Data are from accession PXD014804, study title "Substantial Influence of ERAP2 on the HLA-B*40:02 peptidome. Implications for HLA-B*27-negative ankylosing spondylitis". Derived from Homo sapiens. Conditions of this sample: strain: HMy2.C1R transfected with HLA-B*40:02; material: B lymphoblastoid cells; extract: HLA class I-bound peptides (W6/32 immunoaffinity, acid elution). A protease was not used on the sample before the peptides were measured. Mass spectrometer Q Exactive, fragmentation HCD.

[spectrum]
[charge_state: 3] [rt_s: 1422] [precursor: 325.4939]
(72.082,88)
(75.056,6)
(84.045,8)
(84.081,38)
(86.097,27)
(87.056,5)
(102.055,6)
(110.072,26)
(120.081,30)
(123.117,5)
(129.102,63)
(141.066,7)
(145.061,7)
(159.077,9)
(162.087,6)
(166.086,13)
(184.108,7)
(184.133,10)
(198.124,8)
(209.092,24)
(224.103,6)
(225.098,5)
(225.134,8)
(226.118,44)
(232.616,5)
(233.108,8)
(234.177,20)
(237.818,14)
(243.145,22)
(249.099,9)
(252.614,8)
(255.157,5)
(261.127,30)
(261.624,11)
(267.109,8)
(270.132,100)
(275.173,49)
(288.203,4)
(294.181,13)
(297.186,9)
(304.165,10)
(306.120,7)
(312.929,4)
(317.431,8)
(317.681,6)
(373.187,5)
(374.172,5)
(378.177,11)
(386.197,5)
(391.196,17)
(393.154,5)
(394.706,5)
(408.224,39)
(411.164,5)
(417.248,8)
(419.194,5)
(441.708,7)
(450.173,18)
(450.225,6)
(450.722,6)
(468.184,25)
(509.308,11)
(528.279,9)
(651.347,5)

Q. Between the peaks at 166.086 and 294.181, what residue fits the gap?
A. The two peaks differ by 128.095; this matches lysine (K), residue mass 128.095.

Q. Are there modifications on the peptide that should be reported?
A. None.

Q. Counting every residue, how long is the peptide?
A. Residues: 9.

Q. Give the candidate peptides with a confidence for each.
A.
1. GEHSGVNKF (0.99)

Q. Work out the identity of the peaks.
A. 72.082 -> immonium V; 84.045 -> immonium E-18; 84.081 -> immonium K-17; 87.056 -> immonium N; 102.055 -> immonium E; 110.072 -> immonium H; 120.081 -> immonium F; 159.077 -> a2; 166.086 -> y1; 294.181 -> y2; 306.120 -> b3-18; 386.197 -> y7-17^2; 391.196 -> y3-17; 393.154 -> b4-18; 394.706 -> y7^2; 408.224 -> y3; 411.164 -> b4; 450.173 -> b5-18; 450.225 -> y8-18^2; 468.184 -> b5; 651.347 -> y6

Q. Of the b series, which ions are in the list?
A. b4 and b5.

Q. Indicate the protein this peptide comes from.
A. DENN domain-containing protein 2A (DENND2A, Q9ULE3), residues 987 to 995.